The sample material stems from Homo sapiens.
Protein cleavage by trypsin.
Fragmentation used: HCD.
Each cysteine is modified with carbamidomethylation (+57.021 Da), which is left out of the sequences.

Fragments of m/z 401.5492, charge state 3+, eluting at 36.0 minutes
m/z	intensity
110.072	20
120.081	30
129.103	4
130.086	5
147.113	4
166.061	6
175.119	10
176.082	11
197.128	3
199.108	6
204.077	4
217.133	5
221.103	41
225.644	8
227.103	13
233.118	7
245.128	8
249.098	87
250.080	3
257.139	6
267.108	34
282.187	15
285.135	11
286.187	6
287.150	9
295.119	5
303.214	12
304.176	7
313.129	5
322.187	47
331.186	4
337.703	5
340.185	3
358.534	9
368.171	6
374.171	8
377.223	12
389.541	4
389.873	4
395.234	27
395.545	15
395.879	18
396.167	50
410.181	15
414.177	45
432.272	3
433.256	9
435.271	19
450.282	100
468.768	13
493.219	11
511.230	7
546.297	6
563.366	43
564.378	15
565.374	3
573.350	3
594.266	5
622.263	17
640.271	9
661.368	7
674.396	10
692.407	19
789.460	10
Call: EHFPEIFRK 0.99
PTMs: none
Chemical formula: C57H83N15O14
Calculated mass: 1201.6244 Da
Intensity explained: 74%
Cleavages seen: 8 of 8
Source protein: Melanoma-associated antigen B4 (MAGEB4, O15481)
Residues: 145-153
Ion assignments:
450.282: y3
249.098: b2-H2O
396.167: b3-H2O
414.177: b3
563.366: y4
267.108: b2
120.081: Imm-F
395.234: y6++
110.072: Imm-H
692.407: y5
395.879: parent-H2O+++ 13C
622.263: b5-H2O
282.187: y4++
395.545: parent-H2O+++
227.103: PE internal
468.768: y7++
303.214: y2
493.219: b4-H2O
285.135: HF internal
674.396: y5-H2O
789.460: y6
640.271: b5
358.534: y8+++
433.256: y3-NH3
245.128: FP internal
225.644: y3++
374.171: FPE internal
304.176: FR internal
511.230: b4
286.187: y2-NH3
199.108: PE-CO internal
257.139: HF-CO internal
217.133: y3-NH3++
130.086: y1-NH3
337.703: y5-H2O++
129.103: y1-H2O
147.113: y1
340.185: PEI internal
432.272: y3-H2O